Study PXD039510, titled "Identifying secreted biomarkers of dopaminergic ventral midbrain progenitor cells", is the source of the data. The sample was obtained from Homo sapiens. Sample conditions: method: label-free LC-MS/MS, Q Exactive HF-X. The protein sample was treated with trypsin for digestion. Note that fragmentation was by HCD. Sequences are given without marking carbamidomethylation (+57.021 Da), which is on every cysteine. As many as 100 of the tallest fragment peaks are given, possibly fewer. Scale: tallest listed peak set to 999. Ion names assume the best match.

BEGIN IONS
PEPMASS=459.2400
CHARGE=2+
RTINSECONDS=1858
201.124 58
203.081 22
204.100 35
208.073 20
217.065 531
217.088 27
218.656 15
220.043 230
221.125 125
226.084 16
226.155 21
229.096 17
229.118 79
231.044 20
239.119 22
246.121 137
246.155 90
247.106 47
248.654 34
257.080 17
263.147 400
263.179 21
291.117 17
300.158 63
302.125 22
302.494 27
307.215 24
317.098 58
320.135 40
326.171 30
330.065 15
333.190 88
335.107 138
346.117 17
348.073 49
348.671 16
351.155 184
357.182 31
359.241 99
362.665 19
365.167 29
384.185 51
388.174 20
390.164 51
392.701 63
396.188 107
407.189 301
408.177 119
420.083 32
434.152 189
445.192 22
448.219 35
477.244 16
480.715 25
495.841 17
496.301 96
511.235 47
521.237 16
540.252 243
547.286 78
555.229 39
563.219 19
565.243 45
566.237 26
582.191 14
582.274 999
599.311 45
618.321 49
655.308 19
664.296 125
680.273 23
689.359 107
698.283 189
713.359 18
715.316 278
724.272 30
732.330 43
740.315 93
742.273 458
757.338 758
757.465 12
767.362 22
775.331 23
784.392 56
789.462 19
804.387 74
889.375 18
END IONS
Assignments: y3 +GTR (333.190); y4 +D (448.219); y5 +V (547.286); y6 +A (618.321); y7 +A (689.359); y8 +D (804.387); b2 +LD (229.118); b3 +A (300.158); a2 (201.124)
Potential peptides:
1. LDAAVDGTR (confidence 0.90)
Modified residues: none; Calculated mass: 916.4614 Da; Precursor error: +4.4 ppm; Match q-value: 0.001; Protein: A disintegrin and metalloproteinase with thrombospondin motifs 7 (ADAMTS7, Q9UKP4); Protein positions: 507-515